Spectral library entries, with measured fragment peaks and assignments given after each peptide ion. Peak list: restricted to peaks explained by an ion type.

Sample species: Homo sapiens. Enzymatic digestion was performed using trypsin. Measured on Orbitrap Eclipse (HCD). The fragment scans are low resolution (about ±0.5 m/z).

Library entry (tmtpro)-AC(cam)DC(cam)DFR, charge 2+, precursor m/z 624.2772
305.23	12	y2-NH3
322.27	100	y2
348.30	6	a1
376.26	5	b1
536.48	6	b2
597.30	22	y4
651.25	13	b3
926.45	26	b5
How sure: fairly high, 85%

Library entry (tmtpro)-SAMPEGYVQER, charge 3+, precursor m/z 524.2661
304.21	4	y2
392.31	22	b1
415.32	4	y3-NH3
432.32	14	y3
433.33	3	y3 isotope
435.39	13	a2
445.37	10	b2-H2O
463.35	100	b2
464.34	8	b2 isotope
480.29	5	y8-H2O++
489.31	14	y8++
518.41	3	precursor-H2O+++
531.41	24	y4
532.42	3	y4 isotope
566.42	17	a3
594.46	86	b3
595.43	10	b3 isotope
694.46	14	y5
751.53	74	y6
752.48	16	y6 isotope
820.54	3	b5
862.56	11	y7-H2O
877.59	6	b6
880.58	42	y7
881.57	11	y7 isotope
977.57	34	y8
978.60	12	y8 isotope
How sure: high, 99%

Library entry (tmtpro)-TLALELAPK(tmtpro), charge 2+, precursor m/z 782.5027
406.37	19	b1
451.46	22	y1
491.47	11	a2
519.43	13	b2
548.46	100	y2
549.53	26	y2 isotope
590.47	25	b3
619.46	85	y3
703.61	11	b4
732.52	17	y4
773.61	15	precursor-H2O++
832.67	62	b5
861.59	25	y5
945.65	60	b6
946.64	13	b6 isotope
974.75	12	y6
1016.75	42	b7
1045.73	14	y7
How sure: high, 99%